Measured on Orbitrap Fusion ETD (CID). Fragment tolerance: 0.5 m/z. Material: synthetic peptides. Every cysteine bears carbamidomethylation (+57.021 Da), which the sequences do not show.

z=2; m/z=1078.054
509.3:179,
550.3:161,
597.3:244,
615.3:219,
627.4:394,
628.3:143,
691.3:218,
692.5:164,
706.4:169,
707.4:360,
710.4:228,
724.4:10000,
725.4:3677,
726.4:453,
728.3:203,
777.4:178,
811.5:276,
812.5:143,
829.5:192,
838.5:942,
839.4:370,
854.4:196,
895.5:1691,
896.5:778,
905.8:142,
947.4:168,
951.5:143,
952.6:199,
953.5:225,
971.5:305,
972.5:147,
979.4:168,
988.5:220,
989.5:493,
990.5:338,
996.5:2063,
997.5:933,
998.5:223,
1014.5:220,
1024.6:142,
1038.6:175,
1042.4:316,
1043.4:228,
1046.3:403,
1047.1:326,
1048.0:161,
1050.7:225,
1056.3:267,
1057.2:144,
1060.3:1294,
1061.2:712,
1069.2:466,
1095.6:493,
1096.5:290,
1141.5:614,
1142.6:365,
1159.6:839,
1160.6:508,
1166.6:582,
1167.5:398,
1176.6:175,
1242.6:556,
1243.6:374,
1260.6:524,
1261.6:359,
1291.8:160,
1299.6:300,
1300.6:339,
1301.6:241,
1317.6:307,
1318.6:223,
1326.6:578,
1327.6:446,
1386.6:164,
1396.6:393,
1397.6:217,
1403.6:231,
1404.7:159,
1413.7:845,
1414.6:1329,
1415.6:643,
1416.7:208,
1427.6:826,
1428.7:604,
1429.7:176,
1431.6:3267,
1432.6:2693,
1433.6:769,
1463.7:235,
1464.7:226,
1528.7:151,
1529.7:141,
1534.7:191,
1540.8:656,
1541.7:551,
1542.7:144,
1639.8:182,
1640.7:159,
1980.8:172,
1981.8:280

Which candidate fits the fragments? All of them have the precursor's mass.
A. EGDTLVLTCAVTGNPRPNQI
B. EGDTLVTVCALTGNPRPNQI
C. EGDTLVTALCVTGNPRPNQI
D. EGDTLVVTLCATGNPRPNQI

The answer is EGDTLVLTCAVTGNPRPNQI, option A. Matching b and y ions: 21 for A, 14 for B, 16 for C and 13 for D.

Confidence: 90%
Peak labels: 724.4 = y6+, 725.4 = y6+ isotope, 1431.6 = b14+, 1432.6 = b14+ isotope, 996.5 = y9+, 895.5 = y8+, 1414.6 = b14-NH3+, 1060.3 = b10+, 838.5 = y7+, 997.5 = y9+ isotope, 1413.7 = b14-H2O+, 1159.6 = b11+, 1427.6 = y13+, 896.5 = y8+ isotope, 1061.2 = b10+ isotope, 1540.8 = y14+, 1415.6 = b14-NH3+ isotope, 1141.5 = b11-H2O+, 1428.7 = y13+ isotope, 1166.6 = y11+, 1326.6 = y12+, 1242.6 = b12-H2O+, 1541.7 = y14+ isotope, 1260.6 = b12+, 1160.6 = b11+ isotope, 989.5 = b9+, 1095.6 = y10+, 1069.2 = prec-H2O++, 1327.6 = y12+ isotope, 1167.5 = y11+ isotope, 627.4 = y5+, 1243.6 = b12-H2O+ isotope, 839.4 = y7+ isotope, 1142.6 = b11-H2O+ isotope, 707.4 = y6-NH3+, 1261.6 = b12+ isotope, 990.5 = b9+ isotope, 1042.4 = b10-H2O+, 1317.6 = b13+, 971.5 = b9-H2O+, 1299.6 = b13-H2O+, 1096.5 = y10+ isotope, 597.3 = b6-H2O+, 1403.6 = a14+, 1043.4 = b10-H2O+ isotope, 710.4 = b7-H2O+, 1318.6 = b13+ isotope, 615.3 = b6+, 728.3 = b7+, 1528.7 = b15+, 972.5 = b9-H2O+ isotope, 628.3 = y5+ isotope, 1529.7 = b15+ isotope